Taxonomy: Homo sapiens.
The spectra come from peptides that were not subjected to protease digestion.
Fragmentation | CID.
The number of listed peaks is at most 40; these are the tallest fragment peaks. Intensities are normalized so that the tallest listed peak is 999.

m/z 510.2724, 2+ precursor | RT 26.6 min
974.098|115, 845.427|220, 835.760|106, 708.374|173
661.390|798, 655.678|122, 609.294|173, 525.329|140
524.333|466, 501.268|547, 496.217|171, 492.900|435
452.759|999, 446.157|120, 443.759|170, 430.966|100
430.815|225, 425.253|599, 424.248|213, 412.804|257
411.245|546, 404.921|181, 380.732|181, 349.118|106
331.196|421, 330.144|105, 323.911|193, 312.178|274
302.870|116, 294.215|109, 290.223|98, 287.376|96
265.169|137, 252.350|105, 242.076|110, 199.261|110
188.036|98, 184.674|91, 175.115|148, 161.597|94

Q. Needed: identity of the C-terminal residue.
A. Arginine [R].

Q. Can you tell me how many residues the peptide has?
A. It contains 9 residues.

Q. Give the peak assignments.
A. 242.076 (b3-18) | 312.178 (y2) | 331.196 (y5(2+)) | 380.732 (y6(2+)) | 411.245 (y3) | 424.248 (y7(2+)) | 443.759 (y8-18(2+)) | 452.759 (y8(2+)) | 496.217 (b5) | 501.268 (parent-18(2+)) | 524.333 (y4) | 609.294 (b6) | 661.390 (y5) | 708.374 (b7) | 845.427 (b8)

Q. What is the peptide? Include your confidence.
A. DGSVHIVHR
Probability correct: 99%